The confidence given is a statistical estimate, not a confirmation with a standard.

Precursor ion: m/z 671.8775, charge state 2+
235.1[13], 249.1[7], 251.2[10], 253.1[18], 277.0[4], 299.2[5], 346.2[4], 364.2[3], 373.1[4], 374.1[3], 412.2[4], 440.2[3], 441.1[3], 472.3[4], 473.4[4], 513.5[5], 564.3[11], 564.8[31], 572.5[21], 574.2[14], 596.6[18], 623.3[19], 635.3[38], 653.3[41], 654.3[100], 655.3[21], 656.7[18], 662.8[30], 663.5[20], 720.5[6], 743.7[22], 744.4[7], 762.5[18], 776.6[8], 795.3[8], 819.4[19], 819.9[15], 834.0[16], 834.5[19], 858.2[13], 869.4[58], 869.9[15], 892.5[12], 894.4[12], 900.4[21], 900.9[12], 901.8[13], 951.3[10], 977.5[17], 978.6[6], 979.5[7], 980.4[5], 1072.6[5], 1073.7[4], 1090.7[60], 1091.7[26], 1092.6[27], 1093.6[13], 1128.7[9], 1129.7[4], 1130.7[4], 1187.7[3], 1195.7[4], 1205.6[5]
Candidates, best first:
* HLIQDLSGLLPH	0.99
PTMs: none; Calculated monoisotopic mass: 1341.7405 Da; Mass error: -0.0 ppm; Protein: Ribosome biogenesis protein BRX1 (BRX1, Q08235); Protein's organism: Saccharomyces cerevisiae
Fragment assignments:
m/z 235.1: y2-H2O
m/z 251.2: b2
m/z 253.1: y2
m/z 346.2: b3-H2O
m/z 364.2: b3
m/z 623.3: y6
m/z 662.8: prec-H2O++
m/z 720.5: b6
m/z 977.5: b9
m/z 978.6: b9 iso1
m/z 979.5: y9
m/z 980.4: y9 iso1
m/z 1072.6: b10-H2O
m/z 1090.7: b10
m/z 1091.7: b10 iso1
m/z 1092.6: y10
m/z 1093.6: y10 iso1
m/z 1205.6: y11

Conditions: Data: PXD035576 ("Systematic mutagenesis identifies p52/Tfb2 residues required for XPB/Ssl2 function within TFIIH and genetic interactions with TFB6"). Sample origin: Saccharomyces cerevisiae. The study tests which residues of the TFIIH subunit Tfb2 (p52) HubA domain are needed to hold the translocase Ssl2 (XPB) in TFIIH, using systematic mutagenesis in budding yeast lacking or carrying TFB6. Proteolysis: trypsin. The instrument used was Orbitrap Eclipse. Fragment m/z values are accurate only to about 0.5.